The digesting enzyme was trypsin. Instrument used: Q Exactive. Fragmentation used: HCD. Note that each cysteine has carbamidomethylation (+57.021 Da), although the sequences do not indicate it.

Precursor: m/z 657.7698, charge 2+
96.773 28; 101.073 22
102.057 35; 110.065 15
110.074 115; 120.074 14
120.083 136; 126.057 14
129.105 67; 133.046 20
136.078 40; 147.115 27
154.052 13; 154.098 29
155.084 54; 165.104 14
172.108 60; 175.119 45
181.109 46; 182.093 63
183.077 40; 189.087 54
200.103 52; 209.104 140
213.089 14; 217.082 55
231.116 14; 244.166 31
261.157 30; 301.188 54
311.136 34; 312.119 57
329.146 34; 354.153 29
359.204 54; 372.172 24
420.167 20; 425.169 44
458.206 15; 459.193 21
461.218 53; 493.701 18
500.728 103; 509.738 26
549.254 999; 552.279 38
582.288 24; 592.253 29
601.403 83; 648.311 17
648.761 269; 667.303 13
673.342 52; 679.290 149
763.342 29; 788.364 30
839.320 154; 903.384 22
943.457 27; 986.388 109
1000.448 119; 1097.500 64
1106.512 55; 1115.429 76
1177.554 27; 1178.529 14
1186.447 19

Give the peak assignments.
y1 at 147.115 | y2 at 244.166 | y3 at 301.188 | y4 at 461.218 | y5 at 592.253 | y6 at 679.290 | y7 at 839.320 | y7^2+ at 420.167 | y8 at 986.388 | y8^2+ at 493.701 | y9 at 1115.429 | b2 at 200.103 | b3 at 329.146 | b2-H2O at 182.093 | b2-NH3 at 183.077 | b3-H2O at 311.136 | b3-NH3 at 312.119 | b4-H2O at 458.206 | b4-NH3 at 459.193 | a2 at 172.108 | p-H2O^2+ at 648.761 | imm. F at 120.083

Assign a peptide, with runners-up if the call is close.
- QAEFCSMCGPK, 0.99

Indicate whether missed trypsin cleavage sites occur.
No missed sites.

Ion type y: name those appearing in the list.
y1, y2, y3, y4, y5, y6, y7, y8 and y9.

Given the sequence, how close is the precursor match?
Theory gives m/z 657.7674; the error is then +3.6 ppm.